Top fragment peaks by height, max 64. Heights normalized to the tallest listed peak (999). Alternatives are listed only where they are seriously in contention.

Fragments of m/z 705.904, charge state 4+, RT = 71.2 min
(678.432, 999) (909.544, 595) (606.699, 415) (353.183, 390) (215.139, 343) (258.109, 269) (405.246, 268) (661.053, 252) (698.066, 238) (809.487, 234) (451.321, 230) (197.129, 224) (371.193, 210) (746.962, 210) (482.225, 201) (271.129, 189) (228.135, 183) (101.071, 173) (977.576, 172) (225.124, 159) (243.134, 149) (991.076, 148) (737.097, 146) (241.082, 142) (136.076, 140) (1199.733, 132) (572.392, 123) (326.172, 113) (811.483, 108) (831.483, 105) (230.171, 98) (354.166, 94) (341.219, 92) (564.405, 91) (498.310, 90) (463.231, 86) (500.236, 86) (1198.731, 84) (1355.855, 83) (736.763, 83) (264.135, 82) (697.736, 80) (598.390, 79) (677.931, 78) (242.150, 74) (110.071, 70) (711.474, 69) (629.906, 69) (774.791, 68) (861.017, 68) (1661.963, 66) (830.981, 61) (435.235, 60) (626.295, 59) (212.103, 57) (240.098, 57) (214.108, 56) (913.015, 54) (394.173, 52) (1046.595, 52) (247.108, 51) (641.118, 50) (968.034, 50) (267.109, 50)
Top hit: ELQELVQYPVEHPDK(+304.21)FLK(+304.21)
How sure: 99%
PTMs: a TMTpro tag on K15 and a TMTpro tag on K18
Chemical formula: C119[13C]14H208N26[15N]4O36
Monoisotopic mass: 2819.5719 Da
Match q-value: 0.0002
Taxon: Mus musculus
Observed mass: 2819.587 Da
Identified fragments: 451.321 is y1, 564.405 is y2, 711.474 is y3, 572.392 is y4 2+, 629.906 is y5 2+, 1355.855 is y6, 678.432 is y6 2+, 746.962 is y7 2+, 498.310 is y7 3+, 811.483 is y8 2+, 861.017 is y9 2+, 909.544 is y10 2+, 606.699 is y10 3+, 991.076 is y11 2+, 661.053 is y11 3+, 736.763 is y13 3+, 243.134 is b2, 371.193 is b3, 500.236 is b4, 1046.595 is y12-NH3 2+, 225.124 is b2-H2O, 353.183 is b3-H2O, 354.166 is b3-NH3, 482.225 is b4-H2O, 215.139 is a2, 197.129 is int PV, 228.135 is int VQ, 240.098 is int QE-H2O, 242.150 is int LQ, 258.109 is int QE, 267.109 is int EH, 326.172 is int PVE, 341.219 is int LVQ, 463.231 is int PVEH, 101.071 is imm Q, 110.071 is imm H, 136.076 is imm Y, 737.097 is y13 3+ M+1

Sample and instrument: The sample was obtained from Mus musculus. The sample: material: heart. Digestion protease: trypsin. These are HCD spectra acquired on Orbitrap Fusion Lumos.